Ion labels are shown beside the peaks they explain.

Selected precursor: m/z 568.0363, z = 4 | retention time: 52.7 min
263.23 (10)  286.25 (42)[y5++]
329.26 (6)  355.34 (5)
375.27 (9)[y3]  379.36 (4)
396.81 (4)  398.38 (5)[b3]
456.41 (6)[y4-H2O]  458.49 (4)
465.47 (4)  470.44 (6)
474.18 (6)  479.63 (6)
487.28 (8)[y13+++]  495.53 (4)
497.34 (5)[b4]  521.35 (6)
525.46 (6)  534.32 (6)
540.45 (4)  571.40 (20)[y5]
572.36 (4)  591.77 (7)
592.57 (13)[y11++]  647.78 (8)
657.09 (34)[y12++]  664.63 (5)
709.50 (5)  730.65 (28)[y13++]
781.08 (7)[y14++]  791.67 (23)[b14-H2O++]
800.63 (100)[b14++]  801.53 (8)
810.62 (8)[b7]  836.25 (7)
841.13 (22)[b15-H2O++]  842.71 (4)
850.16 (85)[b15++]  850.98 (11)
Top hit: FLHVPDTFEGHFDGVPVIS(+27.99)K
ID confidence: 0.85
Other candidates: none
PTMs: formylation on S19
Molecular formula: C107H153N25O30
Error: -2.4 ppm
Matched intensity: 75%
Bond coverage: 9 of 19
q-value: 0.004
Taxon: Homo sapiens
Precursor neutral mass: 2268.116 Da
Residues the ladder does not order: F1-H3, P5-D6, G10-G14, P16-V17, I18-K20

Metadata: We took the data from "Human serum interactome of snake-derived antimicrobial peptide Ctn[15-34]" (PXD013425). The sample under study is from Homo sapiens. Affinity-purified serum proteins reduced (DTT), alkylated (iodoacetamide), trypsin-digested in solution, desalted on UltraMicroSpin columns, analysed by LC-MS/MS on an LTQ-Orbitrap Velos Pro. Protease used: trypsin. Data were collected with CID fragmentation on LTQ Orbitrap Velos. The fragment scans are low resolution (about ±0.5 m/z).